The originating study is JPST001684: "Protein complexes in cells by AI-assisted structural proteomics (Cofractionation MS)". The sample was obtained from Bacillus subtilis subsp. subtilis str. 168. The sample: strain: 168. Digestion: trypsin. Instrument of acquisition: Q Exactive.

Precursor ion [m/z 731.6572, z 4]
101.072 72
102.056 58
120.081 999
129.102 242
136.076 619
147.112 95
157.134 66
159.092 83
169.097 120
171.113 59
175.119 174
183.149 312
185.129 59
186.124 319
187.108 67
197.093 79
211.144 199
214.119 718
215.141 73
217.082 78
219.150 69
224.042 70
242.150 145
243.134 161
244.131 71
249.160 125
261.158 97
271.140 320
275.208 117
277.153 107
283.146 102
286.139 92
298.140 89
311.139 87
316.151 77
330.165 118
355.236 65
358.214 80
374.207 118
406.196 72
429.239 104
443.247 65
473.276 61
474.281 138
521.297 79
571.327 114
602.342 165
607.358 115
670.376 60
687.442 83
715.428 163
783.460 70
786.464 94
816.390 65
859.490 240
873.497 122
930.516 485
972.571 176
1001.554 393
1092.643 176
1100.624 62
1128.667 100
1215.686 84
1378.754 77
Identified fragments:
101.072	imm. Q
102.056	imm. E
120.081	imm. F
129.102	y(1)-18
136.076	imm. Y
147.112	y(1)
169.097	b(2)-18
187.108	b(2)
244.131	int. SGV
275.208	y(2)
286.139	int. LGD
298.140	b(3)-18
316.151	b(3)
330.165	int. SEL
355.236	int. LLQ
358.214	int. PIF
406.196	int. YLE
429.239	b(4)
443.247	int. SELL
670.376	b(6)
687.442	y(6)
783.460	b(7)
859.490	y(8)
972.571	y(9)
1128.667	y(11)
1215.686	y(12)
1378.754	y(13)
Putative IDs:
1. VSELLQLPIFYLEYSGVLGDIEAVKK (almost certain, 99%)
PTMs: none | Calculated monoisotopic mass: 2922.5994 Da | Taxon: Bacillus subtilis | Residues whose order the peaks leave open: V1-S2, L5-Q6, P8-E13, G16-V17, G19-D20, I21-V24